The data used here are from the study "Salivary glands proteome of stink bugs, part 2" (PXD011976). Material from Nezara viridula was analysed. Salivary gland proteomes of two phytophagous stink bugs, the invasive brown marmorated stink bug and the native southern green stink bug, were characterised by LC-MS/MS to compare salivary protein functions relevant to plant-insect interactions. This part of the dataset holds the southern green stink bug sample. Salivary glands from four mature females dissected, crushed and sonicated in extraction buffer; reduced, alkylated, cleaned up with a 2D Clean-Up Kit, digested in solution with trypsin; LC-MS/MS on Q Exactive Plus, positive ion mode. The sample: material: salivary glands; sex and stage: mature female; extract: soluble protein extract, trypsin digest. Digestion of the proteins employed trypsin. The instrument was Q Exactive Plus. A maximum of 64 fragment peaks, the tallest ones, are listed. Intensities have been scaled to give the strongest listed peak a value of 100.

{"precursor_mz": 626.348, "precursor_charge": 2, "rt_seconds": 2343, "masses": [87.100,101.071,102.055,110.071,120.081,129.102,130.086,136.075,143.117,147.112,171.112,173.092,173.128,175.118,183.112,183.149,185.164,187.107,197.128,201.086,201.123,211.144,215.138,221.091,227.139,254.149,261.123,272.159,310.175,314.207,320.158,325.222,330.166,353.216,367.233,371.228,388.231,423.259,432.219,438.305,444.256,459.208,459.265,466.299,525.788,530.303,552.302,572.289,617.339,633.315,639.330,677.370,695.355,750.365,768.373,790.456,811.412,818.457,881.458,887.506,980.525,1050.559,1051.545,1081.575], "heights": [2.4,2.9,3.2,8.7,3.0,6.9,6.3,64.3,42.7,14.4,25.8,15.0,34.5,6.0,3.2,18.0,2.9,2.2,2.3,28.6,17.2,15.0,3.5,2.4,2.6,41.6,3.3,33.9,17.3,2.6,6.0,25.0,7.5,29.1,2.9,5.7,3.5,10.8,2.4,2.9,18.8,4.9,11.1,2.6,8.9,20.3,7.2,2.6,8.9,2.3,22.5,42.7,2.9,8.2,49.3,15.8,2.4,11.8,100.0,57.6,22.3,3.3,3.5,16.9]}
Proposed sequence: GLTVLESELYK [very high, 99%]
Mods: none; Calculated mass: 1250.6758 Da; Bond coverage: 9 of 10; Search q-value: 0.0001; From protein: SAM domain-containing protein (NEZAVI_LOCUS4110, A0A9P0H4D9); Species: Nezara viridula
Ion assignments:
147.11 y1
310.18 y2
423.26 y3
552.30 y4
639.33 y5
768.37 y6
881.46 y7
980.53 y8
1081.58 y9
171.11 b2
272.16 b3
371.23 b4
129.10 y1-H2O
130.09 y1-NH3
750.37 y6-H2O
254.15 b3-H2O
353.22 b4-H2O
466.30 b5-H2O
811.41 b8-H2O
143.12 a2
617.34 precursor-H2O++
173.13 int(TV-CO)
183.11 int(TV-H2O)
197.13 int(LT-H2O)
201.12 int(TV)
215.14 int(LT)
314.21 int(LTV)
330.17 int(LES)
459.21 int(LESE)
102.06 imm E
136.08 imm Y
Probably mixed in: AEYPLFAAVNR (2+, m/z 625.83): y1 175.12, b2 201.09, y3 388.23, y4 459.27, y5 530.30, y6 677.37, y7 790.46, y8 887.51